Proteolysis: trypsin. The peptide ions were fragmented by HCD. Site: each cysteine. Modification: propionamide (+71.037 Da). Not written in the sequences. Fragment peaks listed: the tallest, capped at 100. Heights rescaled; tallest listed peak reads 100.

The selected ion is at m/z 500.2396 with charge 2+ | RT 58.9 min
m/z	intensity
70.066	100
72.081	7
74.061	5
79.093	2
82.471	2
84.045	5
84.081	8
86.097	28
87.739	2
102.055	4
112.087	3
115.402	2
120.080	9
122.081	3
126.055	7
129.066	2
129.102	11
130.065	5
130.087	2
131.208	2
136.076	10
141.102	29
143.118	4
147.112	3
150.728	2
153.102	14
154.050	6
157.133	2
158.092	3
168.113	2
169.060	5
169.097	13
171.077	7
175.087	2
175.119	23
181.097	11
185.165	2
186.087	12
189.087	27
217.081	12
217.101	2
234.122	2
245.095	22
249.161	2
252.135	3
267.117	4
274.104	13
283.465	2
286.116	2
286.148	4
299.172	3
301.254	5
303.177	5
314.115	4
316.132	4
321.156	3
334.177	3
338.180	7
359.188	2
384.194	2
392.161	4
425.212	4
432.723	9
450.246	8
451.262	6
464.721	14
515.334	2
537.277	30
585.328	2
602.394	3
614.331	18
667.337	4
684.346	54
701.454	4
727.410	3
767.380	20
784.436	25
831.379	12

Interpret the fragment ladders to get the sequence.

The uncharged mass of the precursor at m/z 500.2396 (2+) is 998.465 Da.

Stepping through the y ions from the C-terminus, beginning from water plus a proton (19.018):
y1 175.119: +156.101 = R
y2 303.177: +128.058 = Q
y3 450.246: +147.069 = F
y4 537.277: +87.031 = S
y5 684.346: +147.069 = F
y6 831.379: +147.033 = M(+15.99)
Subtract the last y ion from the whole peptide (MH+): 168.09 = a gap that could be A + P

b ions read from the N-terminal end; the starting point is a proton (1.007):
b2 169.097: +168.090 = a gap that could be A + P
b3 316.132: +147.035 = M(+15.99)

Together the steps give <168.090>M(ox)FSFQR, with each open stretch written as its mass.

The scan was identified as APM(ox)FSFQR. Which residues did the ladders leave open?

AP accounts for the 168.090 gap (calc. 168.090).
The whole peptide comes to 998.464 Da, against 998.465 measured.

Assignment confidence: very high
Peak annotations:
y1+: 175.119
y2+: 303.177
y3+: 450.246
y4+: 537.277
y5+: 684.346
y6+: 831.379
y7++: 464.721
b2+: 169.097
b3+: 316.132
y1-NH3+: 158.092
y2-NH3+: 286.148
y6-CH4SO+: 767.380
y7-CH4SO++: 432.723
b3-CH4SO+: 252.135
a2+: 141.102
internal PM(ox)-CO: 217.101
internal PM(ox): 245.095
internal PM(ox)F: 392.161
imm. P: 70.066
imm. Q-NH3: 84.045
imm. R-NH3: 112.087
imm. F: 120.080